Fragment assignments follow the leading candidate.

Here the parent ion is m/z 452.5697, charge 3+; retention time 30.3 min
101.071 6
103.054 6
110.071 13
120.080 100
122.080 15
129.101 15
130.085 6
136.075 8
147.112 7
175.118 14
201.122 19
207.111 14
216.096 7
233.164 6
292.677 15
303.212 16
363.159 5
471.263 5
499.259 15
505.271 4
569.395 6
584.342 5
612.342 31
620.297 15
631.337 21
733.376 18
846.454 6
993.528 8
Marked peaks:
175.118,y(1)
303.212,y(2)
505.271,y(4)
620.297,y(5)
733.376,y(6)
846.454,y(7)
993.528,y(8)
363.159,b(3)
207.111,a(2)
216.096,int SQ
101.071,imm Q
120.080,imm F
ID: FSQFLLDSDKR (confidence 99%)
Elemental formula: C61H94N16O19; Theoretical neutral mass: 1354.6881 Da; Error: -0.6 ppm; Backbone bonds with an ion: 7 of 10; Organism: Vibrio cholerae; Neutral mass: 1354.687 Da; Order not shown by the fragments: F1-Q3, S8-D9

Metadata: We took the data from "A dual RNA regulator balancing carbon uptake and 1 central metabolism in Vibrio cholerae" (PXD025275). Sample source (organism): Vibrio cholerae O1 biovar El Tor str. N16961. Sample details: material: cell lysate immunoprecipitate; genotype: wild type with SPA-tagged vcdP over-expression plasmid; treatment: anti-FLAG pull-down; medium: LB; time: mid-log phase. Peptides were produced with trypsin as the protease. Instrument: Q Exactive Plus (fragmentation by HCD).